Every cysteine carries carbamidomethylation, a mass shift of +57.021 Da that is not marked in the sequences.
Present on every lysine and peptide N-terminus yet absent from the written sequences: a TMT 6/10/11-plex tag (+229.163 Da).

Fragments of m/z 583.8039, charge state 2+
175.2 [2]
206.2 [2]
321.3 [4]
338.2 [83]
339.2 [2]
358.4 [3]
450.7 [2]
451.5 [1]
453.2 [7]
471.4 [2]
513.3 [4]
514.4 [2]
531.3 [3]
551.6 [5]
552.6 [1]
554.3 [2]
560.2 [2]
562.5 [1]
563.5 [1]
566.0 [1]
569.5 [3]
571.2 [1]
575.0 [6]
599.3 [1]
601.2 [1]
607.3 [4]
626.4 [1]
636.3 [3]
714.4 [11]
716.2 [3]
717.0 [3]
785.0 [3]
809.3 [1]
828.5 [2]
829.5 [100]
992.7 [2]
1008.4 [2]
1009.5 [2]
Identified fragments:
175.2: y1 +R
338.2: y2 +Y
453.2: y3 +D
358.4: b1 +Q
471.4: b2 +I
714.4: b4 +QD
829.5: b5 +D
992.7: b6 +Y
321.3: y2-NH3
575.0: precursor-H2O(2+)
Match: QIQDDYR
Assignment confidence: very strong
Modified residues: only the fixed ones
Share of listed intensity explained: 79%
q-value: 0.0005
Protein match: Integral membrane protein (PAPYR_6334, A0ABQ8UFL1)
Observed mass: 1165.593 Da
Order not fixed by the main ion series: Q3-D4

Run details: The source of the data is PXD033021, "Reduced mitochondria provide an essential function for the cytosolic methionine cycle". Sample species: Paratrimastix pyriformis. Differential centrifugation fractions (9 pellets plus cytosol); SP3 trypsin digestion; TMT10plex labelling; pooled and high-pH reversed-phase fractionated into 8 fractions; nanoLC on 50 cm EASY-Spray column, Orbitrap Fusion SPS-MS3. Sample details: material: cells; tmt channels: differential centrifugation subcellular fractions (LOPIT). Proteins were subjected to digestion with trypsin. Instrument and fragmentation method: Orbitrap Fusion, CID. The fragment scans are low resolution (about ±0.5 m/z).